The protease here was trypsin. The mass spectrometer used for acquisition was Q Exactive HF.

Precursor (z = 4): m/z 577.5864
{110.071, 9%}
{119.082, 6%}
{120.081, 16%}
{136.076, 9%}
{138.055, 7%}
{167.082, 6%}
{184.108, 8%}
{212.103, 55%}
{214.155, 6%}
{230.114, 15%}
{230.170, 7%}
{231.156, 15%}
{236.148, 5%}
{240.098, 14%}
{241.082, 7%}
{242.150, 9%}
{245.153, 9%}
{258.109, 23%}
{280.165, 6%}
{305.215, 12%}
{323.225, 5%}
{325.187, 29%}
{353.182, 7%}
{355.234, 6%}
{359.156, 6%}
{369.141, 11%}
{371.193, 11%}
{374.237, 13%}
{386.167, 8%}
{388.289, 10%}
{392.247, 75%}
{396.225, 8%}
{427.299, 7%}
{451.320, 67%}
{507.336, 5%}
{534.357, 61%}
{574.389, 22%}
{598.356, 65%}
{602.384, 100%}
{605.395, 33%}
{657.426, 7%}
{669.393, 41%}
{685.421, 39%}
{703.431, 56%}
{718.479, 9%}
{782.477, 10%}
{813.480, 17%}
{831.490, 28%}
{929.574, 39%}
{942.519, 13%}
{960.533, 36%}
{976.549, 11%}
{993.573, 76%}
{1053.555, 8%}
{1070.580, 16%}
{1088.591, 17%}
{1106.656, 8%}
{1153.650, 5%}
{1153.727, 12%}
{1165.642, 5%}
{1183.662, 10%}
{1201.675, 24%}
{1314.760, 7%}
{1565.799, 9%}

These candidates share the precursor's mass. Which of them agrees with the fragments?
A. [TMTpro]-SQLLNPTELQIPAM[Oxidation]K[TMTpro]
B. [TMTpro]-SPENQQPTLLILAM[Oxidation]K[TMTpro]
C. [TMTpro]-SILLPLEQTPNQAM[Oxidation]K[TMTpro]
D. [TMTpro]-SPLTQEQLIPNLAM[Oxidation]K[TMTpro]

D; [TMTpro]-SPLTQEQLIPNLAM[Oxidation]K[TMTpro]. How many b and y ions match? 4 for A, 5 for B, 4 for C and 14 for D.

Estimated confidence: 99%
Fragment assignments: 602.384 -> b3, 993.573 -> y6, 392.247 -> b1, 451.320 -> y1, 598.356 -> y2, 534.357 -> y2-CH4SO, 703.431 -> b4, 212.103 -> int PN, 669.393 -> y3, 685.421 -> b4-H2O, 929.574 -> y6-CH4SO, 960.533 -> b6, 605.395 -> y3-CH4SO, 325.187 -> int IPN, 831.490 -> b5, 1201.675 -> b8, 258.109 -> int QE, 574.389 -> a3, 1088.591 -> b7, 813.480 -> b5-H2O, 1070.580 -> b7-H2O, 230.114 -> int TQ, 240.098 -> int QE-H2O, 942.519 -> b6-H2O, 305.215 -> intact tag, 371.193 -> int EQL, 976.549 -> y6-NH3, 1183.662 -> b8-H2O, 782.477 -> y4, 242.150 -> int QL, 718.479 -> y4-CH4SO, 184.108 -> int PN-CO, 386.167 -> int QEQ, 1106.656 -> y7, 396.225 -> int PNLA, 353.182 -> int EQL-H2O, 1314.760 -> b9, 214.155 -> int QL-CO, 359.156 -> int TQE, 355.234 -> int QLI